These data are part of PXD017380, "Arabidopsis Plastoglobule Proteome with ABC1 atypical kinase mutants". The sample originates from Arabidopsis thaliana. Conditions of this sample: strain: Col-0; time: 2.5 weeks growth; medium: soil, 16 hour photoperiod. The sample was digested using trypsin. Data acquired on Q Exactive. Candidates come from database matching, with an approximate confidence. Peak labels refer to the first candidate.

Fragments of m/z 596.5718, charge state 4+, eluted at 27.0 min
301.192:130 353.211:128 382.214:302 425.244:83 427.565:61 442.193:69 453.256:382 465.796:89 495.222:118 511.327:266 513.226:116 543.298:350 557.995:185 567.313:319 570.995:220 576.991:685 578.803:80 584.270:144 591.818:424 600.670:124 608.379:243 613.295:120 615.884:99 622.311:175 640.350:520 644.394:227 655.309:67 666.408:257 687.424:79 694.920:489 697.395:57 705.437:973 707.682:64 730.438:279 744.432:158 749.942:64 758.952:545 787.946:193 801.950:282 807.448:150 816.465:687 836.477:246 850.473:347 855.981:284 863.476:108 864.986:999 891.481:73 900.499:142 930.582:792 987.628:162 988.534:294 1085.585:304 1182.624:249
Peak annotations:
301.192,y(3)
511.327,y(5)
608.379,y(6)
705.437,y(7)
930.582,y(9)
465.796,y(9)++
644.394,y(12)++
694.920,y(13)++
730.438,y(14)++
758.952,y(15)++
816.465,y(16)++
864.986,y(17)++
576.991,y(17)+++
900.499,y(18)++
600.670,y(18)+++
442.193,b(5)
513.226,b(6)
584.270,b(7)
655.309,b(8)
749.942,y(15)-H2O++
807.448,y(16)-H2O++
855.981,y(17)-H2O++
495.222,b(6)-H2O
Rank 1: DSPAAAAAPDGATATK[Carbamidomethyl]PKPPPIGPK
ID confidence: 70%